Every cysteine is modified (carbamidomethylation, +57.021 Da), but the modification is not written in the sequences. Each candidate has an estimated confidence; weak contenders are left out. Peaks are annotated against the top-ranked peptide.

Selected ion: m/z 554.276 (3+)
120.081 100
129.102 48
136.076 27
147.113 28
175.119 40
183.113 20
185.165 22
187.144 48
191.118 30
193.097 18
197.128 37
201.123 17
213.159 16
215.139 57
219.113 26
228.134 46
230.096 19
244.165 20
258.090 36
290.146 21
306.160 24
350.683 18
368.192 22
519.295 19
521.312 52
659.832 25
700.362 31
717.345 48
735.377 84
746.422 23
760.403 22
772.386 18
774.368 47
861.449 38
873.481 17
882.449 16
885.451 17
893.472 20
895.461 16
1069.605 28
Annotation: y1 = 175.119, y11^2+ = 659.832, y12^2+ = 717.345, y13^2+ = 774.368, b2 = 228.134
Possible peptides:
#1 LNDAERELSEISER: 90%
Mods: none
Calculated mass: 1659.8064 Da
Share of listed intensity explained: 16%
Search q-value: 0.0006
From protein: Kanadaptin (SLC4A1AP, Q9BWU0)
Protein positions: 452-465
Species: Homo sapiens
Measured neutral mass: 1659.806 Da
Residues whose order the peaks leave open: A4-E13

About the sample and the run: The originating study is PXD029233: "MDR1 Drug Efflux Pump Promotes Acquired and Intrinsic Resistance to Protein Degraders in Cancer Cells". The sample was prepared from Homo sapiens. The study asks how cancer cells acquire resistance to PROTAC protein degraders. Total proteomes of degrader-resistant cancer cell lines, such as MZ1-resistant SUM159 cells, were compared with parental cells to identify resistance mechanisms, which pointed to the drug efflux pump MDR1. The digesting enzyme was trypsin. Fragmentation type: HCD.